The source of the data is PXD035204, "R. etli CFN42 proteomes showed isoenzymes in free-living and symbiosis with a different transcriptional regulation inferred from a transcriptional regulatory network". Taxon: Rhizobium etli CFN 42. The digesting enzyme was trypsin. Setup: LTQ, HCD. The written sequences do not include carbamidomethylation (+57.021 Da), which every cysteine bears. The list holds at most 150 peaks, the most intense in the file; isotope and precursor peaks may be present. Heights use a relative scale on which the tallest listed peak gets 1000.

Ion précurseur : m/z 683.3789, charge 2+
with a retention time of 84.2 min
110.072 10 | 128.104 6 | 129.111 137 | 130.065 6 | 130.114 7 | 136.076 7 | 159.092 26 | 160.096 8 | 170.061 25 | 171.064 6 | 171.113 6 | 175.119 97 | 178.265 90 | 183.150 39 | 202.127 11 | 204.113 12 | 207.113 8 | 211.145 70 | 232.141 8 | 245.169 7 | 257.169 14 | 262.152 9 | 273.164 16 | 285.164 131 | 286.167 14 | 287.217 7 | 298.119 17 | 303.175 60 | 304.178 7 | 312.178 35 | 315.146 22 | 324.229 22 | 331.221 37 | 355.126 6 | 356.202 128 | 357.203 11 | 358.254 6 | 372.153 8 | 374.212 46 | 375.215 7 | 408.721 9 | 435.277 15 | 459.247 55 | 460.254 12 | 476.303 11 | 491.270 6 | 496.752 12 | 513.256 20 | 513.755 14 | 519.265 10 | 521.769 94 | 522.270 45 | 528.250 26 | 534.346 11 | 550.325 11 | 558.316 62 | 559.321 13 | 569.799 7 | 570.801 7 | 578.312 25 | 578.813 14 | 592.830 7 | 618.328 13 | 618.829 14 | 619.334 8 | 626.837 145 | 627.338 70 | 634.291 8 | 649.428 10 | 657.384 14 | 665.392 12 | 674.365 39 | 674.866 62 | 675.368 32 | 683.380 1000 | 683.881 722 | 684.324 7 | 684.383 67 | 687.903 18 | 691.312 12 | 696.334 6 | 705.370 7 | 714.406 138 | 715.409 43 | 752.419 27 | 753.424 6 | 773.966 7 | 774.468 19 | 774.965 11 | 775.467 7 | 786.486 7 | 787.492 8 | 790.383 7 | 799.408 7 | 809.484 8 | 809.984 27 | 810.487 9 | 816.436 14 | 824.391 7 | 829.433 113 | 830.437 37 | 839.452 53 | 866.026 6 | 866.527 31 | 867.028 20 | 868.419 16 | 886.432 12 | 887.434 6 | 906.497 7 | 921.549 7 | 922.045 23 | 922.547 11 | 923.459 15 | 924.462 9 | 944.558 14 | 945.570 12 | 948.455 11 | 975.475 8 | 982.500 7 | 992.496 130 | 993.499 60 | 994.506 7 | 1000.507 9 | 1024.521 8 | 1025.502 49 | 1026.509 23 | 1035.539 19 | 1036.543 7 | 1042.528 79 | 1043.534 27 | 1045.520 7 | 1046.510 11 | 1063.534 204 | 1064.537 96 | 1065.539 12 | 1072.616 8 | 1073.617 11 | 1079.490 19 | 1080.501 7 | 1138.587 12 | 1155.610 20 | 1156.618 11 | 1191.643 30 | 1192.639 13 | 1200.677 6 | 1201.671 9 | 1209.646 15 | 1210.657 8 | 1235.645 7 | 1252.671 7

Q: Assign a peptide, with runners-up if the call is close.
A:
1) IPLPELNEERR 0.99

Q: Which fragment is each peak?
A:
mz,ion
175.119,y1
183.150,a2
211.145,b2
324.229,b3
331.221,y2
408.721,y6++
513.256,y8-NH3++
513.755,y8-NH3++ isotope
521.769,y8++
522.270,y8++ isotope
550.325,b5
569.799,y9-NH3++
578.312,y9++
578.813,y9++ isotope
618.328,y10-NH3++
618.829,y10-NH3++ isotope
619.334,y10-NH3++ 2nd isotope
626.837,y10++
627.338,y10++ isotope
674.866,precursor-NH3++
675.368,precursor-NH3++ isotope
683.380,precursor++
683.881,precursor++ isotope
684.383,precursor++ 2nd isotope
799.408,y6-NH3
816.436,y6
906.497,b8
1024.521,y8-H2O
1025.502,y8-NH3
1026.509,y8-NH3 isotope
1035.539,b9
1036.543,b9 isotope
1042.528,y8
1043.534,y8 isotope
1138.587,y9-NH3
1155.610,y9
1156.618,y9 isotope
1191.643,b10
1192.639,b10 isotope
1235.645,y10-NH3
1252.671,y10

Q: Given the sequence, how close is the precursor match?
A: The calculated m/z comes out at 683.3779, for an error of +1.5 ppm.

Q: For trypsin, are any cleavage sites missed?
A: It contains 1, located after R10.